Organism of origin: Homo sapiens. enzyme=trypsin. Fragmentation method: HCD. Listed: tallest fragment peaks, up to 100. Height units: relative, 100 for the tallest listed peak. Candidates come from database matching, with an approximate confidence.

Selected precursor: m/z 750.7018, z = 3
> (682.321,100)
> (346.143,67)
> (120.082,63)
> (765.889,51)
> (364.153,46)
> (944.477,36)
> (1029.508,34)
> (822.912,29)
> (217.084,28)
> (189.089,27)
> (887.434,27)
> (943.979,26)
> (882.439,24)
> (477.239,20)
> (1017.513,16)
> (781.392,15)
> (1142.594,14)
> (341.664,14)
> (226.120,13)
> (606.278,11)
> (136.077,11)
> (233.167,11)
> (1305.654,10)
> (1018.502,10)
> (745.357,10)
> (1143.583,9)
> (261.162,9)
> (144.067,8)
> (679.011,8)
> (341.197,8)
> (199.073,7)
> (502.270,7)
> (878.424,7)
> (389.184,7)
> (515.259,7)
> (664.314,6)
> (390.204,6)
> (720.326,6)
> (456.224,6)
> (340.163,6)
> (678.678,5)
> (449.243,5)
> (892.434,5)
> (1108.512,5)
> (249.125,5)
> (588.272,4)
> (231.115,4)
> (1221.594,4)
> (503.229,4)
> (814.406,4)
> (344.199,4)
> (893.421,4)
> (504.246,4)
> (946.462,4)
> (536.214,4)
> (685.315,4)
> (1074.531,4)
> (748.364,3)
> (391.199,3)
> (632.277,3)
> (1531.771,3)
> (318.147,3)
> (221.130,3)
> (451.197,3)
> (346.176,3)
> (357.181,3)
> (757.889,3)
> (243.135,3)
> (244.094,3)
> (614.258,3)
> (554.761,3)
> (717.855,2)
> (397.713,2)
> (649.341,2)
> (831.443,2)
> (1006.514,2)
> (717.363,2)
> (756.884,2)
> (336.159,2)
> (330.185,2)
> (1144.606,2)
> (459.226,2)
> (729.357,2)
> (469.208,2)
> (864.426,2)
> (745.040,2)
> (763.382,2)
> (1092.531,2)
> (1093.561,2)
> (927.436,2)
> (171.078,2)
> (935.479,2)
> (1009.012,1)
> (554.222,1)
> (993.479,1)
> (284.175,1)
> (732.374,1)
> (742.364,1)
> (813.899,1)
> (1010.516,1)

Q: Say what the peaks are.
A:
- 284.175: y2
- 341.197: y3
- 456.224: y4
- 682.321: y6
- 341.664: y6^2
- 781.392: y7
- 391.199: y7^2
- 882.439: y8
- 1029.508: y9
- 515.259: y9^2
- 1142.594: y10
- 1305.654: y11
- 717.363: y12^2
- 765.889: y13^2
- 822.912: y14^2
- 887.434: y15^2
- 943.979: y16^2
- 1017.513: y17^2
- 678.678: y17^3
- 217.084: b2
- 364.153: b3
- 477.239: b4
- 606.278: b5
- 720.326: b6
- 1108.512: b9
- 1221.594: b10
- 664.314: y6-H2O
- 763.382: y7-H2O
- 864.426: y8-H2O
- 756.884: y13-H2O^2
- 813.899: y14-H2O^2
- 878.424: y15-H2O^2
- 199.073: b2-H2O
- 346.143: b3-H2O
- 459.226: b4-H2O
- 588.272: b5-H2O
- 927.436: b8-H2O
- 189.089: a2
- 336.159: a3
- 449.243: a4
- 221.130: TF-CO internal
- 226.120: PQ internal
- 231.115: TF-H2O internal
- 233.167: FL-CO internal
- 243.135: LQ(+0.98) internal
- 244.094: Q(+0.98)N internal
- 249.125: TF internal
- 261.162: FL internal
- 340.163: NPQ internal
- 357.181: LQ(+0.98)N internal
- 389.184: PQY internal
- 390.204: FLQ(+0.98) internal
- 469.208: Q(+0.98)NPQ internal
- 502.270: PQYI internal
- 503.229: NPQY internal
- 504.246: FLQ(+0.98)N internal
- 536.214: PEDGH internal
- 649.341: PQYIF internal
- 120.082: imm. F
- 136.077: imm. Y
- 679.011: y17^3 M+1
- 944.477: y16^2 M+1

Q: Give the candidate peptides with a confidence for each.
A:
* DTFLQ(+0.98)NPQYIFTVPEDGHK, 0.98